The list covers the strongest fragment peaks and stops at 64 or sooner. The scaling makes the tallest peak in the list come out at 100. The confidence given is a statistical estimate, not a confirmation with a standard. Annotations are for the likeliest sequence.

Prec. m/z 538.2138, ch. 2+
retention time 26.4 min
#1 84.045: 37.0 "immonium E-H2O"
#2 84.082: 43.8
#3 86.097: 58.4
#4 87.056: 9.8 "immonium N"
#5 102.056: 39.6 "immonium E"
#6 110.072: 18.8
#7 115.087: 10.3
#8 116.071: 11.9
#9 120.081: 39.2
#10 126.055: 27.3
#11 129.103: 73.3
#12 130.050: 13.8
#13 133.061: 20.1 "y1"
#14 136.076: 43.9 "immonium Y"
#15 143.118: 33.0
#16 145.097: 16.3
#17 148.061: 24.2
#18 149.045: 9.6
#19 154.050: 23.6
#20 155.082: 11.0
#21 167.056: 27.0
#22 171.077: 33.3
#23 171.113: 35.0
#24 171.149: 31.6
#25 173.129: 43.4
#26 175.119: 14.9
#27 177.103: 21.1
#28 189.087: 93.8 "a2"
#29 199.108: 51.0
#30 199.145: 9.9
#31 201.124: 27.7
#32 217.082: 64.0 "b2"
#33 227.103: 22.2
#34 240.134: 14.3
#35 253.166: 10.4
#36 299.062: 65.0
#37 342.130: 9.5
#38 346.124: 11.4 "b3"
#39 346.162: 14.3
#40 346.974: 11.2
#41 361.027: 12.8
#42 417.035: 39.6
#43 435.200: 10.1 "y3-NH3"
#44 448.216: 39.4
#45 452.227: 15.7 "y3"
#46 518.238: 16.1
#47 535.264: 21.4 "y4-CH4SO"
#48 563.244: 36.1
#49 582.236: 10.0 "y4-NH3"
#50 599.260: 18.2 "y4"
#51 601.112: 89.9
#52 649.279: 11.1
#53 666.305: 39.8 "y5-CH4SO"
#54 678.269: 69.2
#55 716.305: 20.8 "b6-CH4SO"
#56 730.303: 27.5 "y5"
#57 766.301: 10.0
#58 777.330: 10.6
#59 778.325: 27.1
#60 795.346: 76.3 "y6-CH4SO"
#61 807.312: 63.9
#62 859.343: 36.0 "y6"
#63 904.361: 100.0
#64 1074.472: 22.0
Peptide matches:
* SEEMM[Oxidation]RYN, 0.98
PTMs: oxidation on M5 | Molecular formula: C42H66N12O17S2 | Error: +1.9 ppm | Share of listed intensity explained: 30% | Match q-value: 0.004 | Species: Homo sapiens | Measured neutral mass: 1074.413 Da | Order not shown by the fragments: S1-E2, R6-Y7

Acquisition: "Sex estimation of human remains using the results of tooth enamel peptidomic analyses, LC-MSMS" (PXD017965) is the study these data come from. Taxonomy: Homo sapiens. Recorded for this sample: material: tooth enamel (archaeological remains). Note that the peptides were measured with no protease digestion. The experiment used Q Exactive as its mass spectrometer.